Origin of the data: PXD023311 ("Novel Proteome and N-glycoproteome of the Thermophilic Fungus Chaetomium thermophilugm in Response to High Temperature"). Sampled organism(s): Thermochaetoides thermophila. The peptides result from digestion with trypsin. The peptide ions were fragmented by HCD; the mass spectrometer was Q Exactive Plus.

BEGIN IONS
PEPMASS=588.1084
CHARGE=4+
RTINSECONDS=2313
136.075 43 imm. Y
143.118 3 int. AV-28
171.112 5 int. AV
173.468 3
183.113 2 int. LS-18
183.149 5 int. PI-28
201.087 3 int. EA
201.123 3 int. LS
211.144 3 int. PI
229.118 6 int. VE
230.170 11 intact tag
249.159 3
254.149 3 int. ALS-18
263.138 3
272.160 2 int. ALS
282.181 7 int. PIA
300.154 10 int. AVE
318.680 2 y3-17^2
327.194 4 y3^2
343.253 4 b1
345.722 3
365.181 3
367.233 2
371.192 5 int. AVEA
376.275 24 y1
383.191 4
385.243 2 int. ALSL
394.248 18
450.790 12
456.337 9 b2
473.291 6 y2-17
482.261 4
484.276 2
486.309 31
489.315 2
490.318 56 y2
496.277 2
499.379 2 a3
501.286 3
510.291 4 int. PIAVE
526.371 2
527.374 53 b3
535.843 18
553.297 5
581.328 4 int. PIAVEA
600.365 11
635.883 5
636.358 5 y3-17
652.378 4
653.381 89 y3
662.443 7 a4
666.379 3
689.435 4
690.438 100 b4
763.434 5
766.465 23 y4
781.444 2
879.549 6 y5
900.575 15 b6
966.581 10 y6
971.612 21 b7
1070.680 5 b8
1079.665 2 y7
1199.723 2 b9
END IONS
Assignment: [TMT6plex]-LIAYPIAVEALSLIYNK[TMT6plex]
Confidence in the match: 99%
Mods: a TMT 6/10/11-plex tag on the N-terminus and a TMT 6/10/11-plex tag on K17
Precursor error: -3.4 ppm
Explained intensity: 78%
Bonds covered: 15 of 16
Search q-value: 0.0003
Source protein: Maltose/maltodextrin-binding periplasmic protein (malE, P0AEX9)
Protein positions: 129-145
Taxon: Escherichia coli
Measured neutral mass: 2348.404 Da
Order not fixed by the main ion series: P5-I6